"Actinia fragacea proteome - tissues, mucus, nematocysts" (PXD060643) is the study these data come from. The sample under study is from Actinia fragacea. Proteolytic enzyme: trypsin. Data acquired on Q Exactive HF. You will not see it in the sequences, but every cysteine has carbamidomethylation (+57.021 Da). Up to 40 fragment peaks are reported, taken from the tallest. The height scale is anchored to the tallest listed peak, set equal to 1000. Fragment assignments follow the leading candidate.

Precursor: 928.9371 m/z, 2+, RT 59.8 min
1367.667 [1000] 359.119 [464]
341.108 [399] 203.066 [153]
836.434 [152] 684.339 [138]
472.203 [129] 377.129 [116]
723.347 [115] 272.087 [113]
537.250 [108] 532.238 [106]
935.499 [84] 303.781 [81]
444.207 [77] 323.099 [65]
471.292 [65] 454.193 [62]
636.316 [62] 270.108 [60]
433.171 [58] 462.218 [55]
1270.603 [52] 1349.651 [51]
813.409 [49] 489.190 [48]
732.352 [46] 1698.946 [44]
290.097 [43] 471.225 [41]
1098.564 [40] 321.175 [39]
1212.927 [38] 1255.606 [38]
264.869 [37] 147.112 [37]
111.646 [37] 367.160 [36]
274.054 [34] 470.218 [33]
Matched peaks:
mz,ion
147.112,y1
203.066,b2
270.108,int. PGD
272.087,b3-H2O
290.097,b3
321.175,y3
359.119,b4-H2O
377.129,b4
433.171,int. PGDY
472.203,b5-H2O
532.238,int. PGDYV
537.250,y5
636.316,y6
684.339,y13++
723.347,y7
836.434,y8
935.499,y9
1098.564,y10
1270.603,y12
1349.651,y13-H2O
1367.667,y13
ID: DSSSIPGDYVLSVSESSK (probable, 90%)
Modifications: none
Molecular formula: C78H125N19O33
Monoisotopic mass: 1855.8687 Da
Precursor error: -4.9 ppm
Intensity explained: 71%
Cleavages seen: 13 of 17
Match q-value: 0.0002
Protein match: Adapter molecule crk-like (LOC116308625, A0A6P8J5I7)
Position in protein: 35-52
Neutral mass: 1855.860 Da
Order not shown by the fragments: D1-S2, G7-D8, S14-E15